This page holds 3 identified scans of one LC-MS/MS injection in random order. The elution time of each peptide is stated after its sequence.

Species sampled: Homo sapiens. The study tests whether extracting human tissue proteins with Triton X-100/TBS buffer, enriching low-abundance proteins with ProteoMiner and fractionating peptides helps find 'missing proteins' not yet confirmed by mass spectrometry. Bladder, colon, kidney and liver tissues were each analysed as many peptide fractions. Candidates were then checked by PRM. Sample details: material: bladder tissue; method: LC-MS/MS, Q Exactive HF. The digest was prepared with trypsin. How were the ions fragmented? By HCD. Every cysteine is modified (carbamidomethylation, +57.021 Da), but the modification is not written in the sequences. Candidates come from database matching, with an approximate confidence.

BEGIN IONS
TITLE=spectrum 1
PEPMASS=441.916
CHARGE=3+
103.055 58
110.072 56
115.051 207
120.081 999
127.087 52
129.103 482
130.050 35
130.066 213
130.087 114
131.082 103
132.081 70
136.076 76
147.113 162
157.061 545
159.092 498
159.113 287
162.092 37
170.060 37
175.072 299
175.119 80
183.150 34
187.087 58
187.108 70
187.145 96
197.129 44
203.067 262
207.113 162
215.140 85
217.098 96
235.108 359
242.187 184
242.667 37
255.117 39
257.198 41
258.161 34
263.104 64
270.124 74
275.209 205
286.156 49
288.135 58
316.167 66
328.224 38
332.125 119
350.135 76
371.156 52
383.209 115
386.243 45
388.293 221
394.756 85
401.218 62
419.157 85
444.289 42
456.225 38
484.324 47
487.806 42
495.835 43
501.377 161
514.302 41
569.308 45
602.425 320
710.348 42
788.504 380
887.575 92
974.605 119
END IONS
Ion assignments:
  147.11 y1
  275.21 y2
  388.29 y3
  501.38 y4
  602.43 y5
  788.50 y6
  394.76 y6 2+
  887.58 y7
  444.29 y7 2+
  974.61 y8
  487.81 y8 2+
  203.07 b2
  350.14 b3
  129.10 y1-H2O
  130.09 y1-NH3
  257.20 y2-H2O
  386.24 y6-NH3 2+
  332.13 b3-H2O
  419.16 b4-H2O
  175.07 a2
  159.11 SV-CO internal
  187.11 SV internal
  187.15 TI-CO internal
  197.13 TI-H2O internal
  207.11 FS-CO internal
  215.14 TI internal
  217.10 FS-H2O internal
  235.11 FS internal
  242.19 LK internal
  258.16 VW-CO internal
  263.10 DF internal
  270.12 WT-H2O internal
  286.16 VW internal
  288.14 WT internal
  328.22 TIL internal
  383.21 WTI-H2O internal
  401.22 WTI internal
  514.30 WTIL internal
  120.08 imm F
  159.09 imm W
Sequences that fit:
  SDFSVWTILKK 99%
Elution time: 81.9 minutes

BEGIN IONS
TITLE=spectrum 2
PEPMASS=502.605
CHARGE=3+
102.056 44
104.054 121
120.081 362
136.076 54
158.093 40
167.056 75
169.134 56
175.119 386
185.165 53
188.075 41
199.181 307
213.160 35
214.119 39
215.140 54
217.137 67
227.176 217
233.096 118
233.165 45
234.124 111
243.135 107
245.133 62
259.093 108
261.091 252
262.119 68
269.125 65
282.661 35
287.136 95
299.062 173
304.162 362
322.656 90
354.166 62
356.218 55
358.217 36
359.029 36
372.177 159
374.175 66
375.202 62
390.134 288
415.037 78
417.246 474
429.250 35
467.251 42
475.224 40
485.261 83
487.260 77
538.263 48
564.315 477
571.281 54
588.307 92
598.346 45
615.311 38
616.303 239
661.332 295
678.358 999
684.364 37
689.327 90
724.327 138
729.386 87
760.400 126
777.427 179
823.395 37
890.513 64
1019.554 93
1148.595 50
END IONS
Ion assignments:
  175.12 y1
  304.16 y2
  417.25 y3
  564.32 y4
  282.66 y4 2+
  678.36 y5
  777.43 y6
  890.51 y7
  1019.55 y8
  1148.60 y9
  227.18 b2
  358.22 b3
  487.26 b4
  616.30 b5
  729.39 b6
  158.09 y1-NH3
  287.14 y2-NH3
  661.33 y5-NH3
  760.40 y6-NH3
  199.18 a2
  588.31 a5
  185.17 LV-CO internal
  213.16 LV internal
  214.12 VN internal
  215.14 EL-CO internal
  217.14 LM-CO internal
  233.10 ME-CO internal
  234.12 NF-CO internal
  243.14 EL internal
  245.13 LM internal
  259.09 EE internal
  261.09 ME internal
  262.12 NF internal
  354.17 EEL-H2O internal
  372.18 EEL internal
  374.18 LME internal
  375.20 NFI internal
  390.13 MEE internal
  102.06 imm E
  104.05 imm M
  120.08 imm F
Sequences that fit:
  LLMEELVNFIER 99%
Elution time: 107.1 minutes

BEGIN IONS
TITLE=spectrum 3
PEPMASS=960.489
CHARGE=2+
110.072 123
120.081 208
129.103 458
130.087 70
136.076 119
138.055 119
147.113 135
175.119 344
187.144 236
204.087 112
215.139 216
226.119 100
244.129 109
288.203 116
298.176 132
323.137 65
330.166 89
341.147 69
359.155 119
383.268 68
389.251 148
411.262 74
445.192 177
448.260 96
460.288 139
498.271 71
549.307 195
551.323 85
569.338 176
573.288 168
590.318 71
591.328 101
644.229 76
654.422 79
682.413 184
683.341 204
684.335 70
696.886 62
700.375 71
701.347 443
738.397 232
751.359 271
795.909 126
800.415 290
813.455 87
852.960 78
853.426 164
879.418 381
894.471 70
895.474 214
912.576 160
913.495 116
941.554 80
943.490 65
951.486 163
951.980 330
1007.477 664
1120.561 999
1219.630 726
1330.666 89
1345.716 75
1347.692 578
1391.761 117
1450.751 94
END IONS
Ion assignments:
  175.12 y1
  288.20 y2
  389.25 y3
  460.29 y4
  591.33 y5
  751.36 y6
  879.42 y7
  1007.48 y8
  1120.56 y9
  1219.63 y10
  1347.69 y11
  738.40 y12 2+
  795.91 y13 2+
  853.43 y14 2+
  215.14 b2
  330.17 b3
  445.19 b4
  573.29 b5
  701.35 b6
  800.42 b7
  913.50 b8
  1330.67 y11-NH3
  683.34 b6-H2O
  187.14 a2
  951.49 precursor-H2O 2+
  951.98 precursor-NH3 2+
  244.13 DK internal
  359.16 DDK internal
Sequences that fit:
  TLDDKQVLQQCMATLR 99%
Elution time: 61.3 minutes